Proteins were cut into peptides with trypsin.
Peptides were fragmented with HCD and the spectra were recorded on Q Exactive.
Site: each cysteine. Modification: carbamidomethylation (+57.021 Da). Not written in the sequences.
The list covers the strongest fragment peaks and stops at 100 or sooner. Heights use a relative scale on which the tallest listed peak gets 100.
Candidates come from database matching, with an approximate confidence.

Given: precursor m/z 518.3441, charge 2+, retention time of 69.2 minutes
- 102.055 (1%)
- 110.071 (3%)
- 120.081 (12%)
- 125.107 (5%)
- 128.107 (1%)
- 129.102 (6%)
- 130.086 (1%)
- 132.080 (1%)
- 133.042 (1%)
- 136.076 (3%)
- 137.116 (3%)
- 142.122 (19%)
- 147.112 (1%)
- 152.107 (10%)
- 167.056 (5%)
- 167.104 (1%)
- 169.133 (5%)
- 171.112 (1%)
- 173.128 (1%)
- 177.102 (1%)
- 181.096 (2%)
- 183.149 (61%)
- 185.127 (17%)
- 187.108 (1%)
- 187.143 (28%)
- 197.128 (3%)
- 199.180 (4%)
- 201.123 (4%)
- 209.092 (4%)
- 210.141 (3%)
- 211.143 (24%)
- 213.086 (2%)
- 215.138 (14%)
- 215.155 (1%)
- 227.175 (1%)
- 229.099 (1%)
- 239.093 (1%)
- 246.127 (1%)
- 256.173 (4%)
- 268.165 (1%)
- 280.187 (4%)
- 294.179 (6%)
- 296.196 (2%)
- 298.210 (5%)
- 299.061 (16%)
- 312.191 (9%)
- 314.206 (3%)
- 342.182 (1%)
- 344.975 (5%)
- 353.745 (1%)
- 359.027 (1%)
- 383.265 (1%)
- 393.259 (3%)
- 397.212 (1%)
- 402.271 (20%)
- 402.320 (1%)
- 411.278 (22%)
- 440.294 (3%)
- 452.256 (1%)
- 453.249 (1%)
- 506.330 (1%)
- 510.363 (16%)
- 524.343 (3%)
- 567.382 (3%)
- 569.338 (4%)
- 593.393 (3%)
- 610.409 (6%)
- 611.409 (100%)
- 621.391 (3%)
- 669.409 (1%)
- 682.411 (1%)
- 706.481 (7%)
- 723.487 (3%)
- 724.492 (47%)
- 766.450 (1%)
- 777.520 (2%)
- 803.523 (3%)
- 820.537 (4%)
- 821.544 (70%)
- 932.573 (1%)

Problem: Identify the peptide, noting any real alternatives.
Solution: LTPLTVLLR[Label:13C(6)15N(4)]
Confidence: 99%

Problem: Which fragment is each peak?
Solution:
| m/z | ion |
|---|---|
| 173.128 | internal TV-CO |
| 183.149 | internal PL-CO |
| 185.127 | y1 |
| 187.143 | a2 |
| 197.128 | b2-H2O |
| 199.180 | internal LL-CO |
| 201.123 | internal TV |
| 211.143 | internal PL |
| 215.138 | b2 |
| 227.175 | internal LL |
| 294.179 | b3-H2O |
| 296.196 | internal LTV-H2O |
| 298.210 | y2 |
| 312.191 | b3 |
| 314.206 | internal LTV |
| 353.745 | y6-H2O^2 |
| 402.271 | y7-H2O^2 |
| 411.278 | y7^2 |
| 510.363 | y4 |
| 524.343 | internal PLTVL |
| 611.409 | y5 |
| 706.481 | y6-H2O |
| 724.492 | y6 |
| 821.544 | y7 |

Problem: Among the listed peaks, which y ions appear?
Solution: y1, y2, y4, y5, y6 and y7.